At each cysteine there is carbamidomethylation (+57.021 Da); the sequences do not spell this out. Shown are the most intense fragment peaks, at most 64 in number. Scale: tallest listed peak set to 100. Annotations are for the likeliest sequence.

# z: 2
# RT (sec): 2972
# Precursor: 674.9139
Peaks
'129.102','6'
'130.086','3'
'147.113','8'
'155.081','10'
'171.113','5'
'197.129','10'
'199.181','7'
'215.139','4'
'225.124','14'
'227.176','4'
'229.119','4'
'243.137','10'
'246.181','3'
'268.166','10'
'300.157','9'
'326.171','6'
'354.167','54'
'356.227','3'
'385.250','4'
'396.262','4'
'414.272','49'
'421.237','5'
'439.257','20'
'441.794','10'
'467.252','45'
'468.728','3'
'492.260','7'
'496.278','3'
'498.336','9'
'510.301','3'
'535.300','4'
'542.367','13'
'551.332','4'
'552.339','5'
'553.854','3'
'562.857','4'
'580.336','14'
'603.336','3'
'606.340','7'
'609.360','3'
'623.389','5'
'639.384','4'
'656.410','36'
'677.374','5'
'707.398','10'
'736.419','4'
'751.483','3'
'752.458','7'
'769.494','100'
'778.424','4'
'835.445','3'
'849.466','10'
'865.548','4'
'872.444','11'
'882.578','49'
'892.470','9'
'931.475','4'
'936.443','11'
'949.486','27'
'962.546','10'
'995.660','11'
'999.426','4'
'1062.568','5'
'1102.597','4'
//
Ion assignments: 147.113 (y1), 414.272 (y4), 542.367 (y5), 656.410 (y6), 769.494 (y7), 385.250 (y7(2+)), 882.578 (y8), 441.794 (y8(2+)), 995.660 (y9), 498.336 (y9(2+)), 562.857 (y10(2+)), 225.124 (b2), 354.167 (b3), 467.252 (b4), 580.336 (b5), 129.102 (y1-H2O), 130.086 (y1-NH3), 396.262 (y4-H2O), 639.384 (y6-NH3), 865.548 (y8-NH3), 553.854 (y10-H2O(2+)), 197.129 (a2), 326.171 (a3), 439.257 (a4), 552.339 (a5), 171.113 (int GL), 199.181 (int LI-CO), 227.176 (int LI), 356.227 (int LNK)
Possible peptides:
#1 [Gln->pyro-Glu]-QLELILNKPGLK | near certain
Mods: cyclisation to pyroglutamate on the N-terminus; Elemental formula: C63H109N15O17; Monoisotopic mass: 1347.8126 Da; Precursor mass error: +0.5 ppm; Explained intensity: 69%; Protein's organism: Mus musculus; Observed mass: 1347.813 Da
Probable co-eluting peptide: PGIVELPTLEELKVEEVK (3+), giving 155.081 (b2), 246.181 (y2), 268.166 (b3), 496.278 (b5), 603.336 (y5), 609.360 (b6), 1102.597 (y9)

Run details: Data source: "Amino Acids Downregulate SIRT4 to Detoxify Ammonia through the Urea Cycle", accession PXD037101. The sample analysed here came from Mus musculus. Sample conditions: material: liver; extract: carbamyl-lysine peptide immunoenrichment. The peptides result from digestion with trypsin. The spectra come from Orbitrap Fusion Lumos, and fragmentation was by HCD.